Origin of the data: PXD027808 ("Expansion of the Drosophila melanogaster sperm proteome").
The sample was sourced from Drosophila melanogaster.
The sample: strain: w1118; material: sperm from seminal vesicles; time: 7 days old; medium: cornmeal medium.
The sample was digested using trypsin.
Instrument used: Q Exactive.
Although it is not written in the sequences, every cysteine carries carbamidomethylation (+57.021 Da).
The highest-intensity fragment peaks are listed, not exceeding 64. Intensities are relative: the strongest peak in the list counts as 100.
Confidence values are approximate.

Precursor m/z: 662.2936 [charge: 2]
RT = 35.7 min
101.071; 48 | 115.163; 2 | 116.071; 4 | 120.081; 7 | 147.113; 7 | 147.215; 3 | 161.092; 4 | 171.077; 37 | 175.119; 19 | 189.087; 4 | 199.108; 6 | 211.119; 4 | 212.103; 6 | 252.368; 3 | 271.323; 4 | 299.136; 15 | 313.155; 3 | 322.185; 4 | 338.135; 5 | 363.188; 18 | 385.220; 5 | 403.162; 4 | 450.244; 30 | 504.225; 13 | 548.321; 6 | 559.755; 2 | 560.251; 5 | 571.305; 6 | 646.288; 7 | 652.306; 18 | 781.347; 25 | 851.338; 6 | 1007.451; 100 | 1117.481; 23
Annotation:
175.12 → y1 +R
322.19 → y2 +F
450.24 → y4 +GA
652.31 → y6 +SD
781.35 → y7 +E
1007.45 → y9 +PE
504.23 → y9 2+
189.09 → b2 +ST
1117.48 → y10-H2O
171.08 → b2-H2O
299.14 → b3-H2O
161.09 → a2
101.07 → Q immonium
120.08 → F immonium
Call: STQPEESDGAFR (very strong)
Modified residues: none | Calculated mass: 1322.5739 Da | Explained intensity: 77% | Bond coverage: 7 of 11 | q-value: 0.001 | Protein: GH18077p (Dmel\CG6614, Q9VKG0) | Neutral mass: 1322.573 Da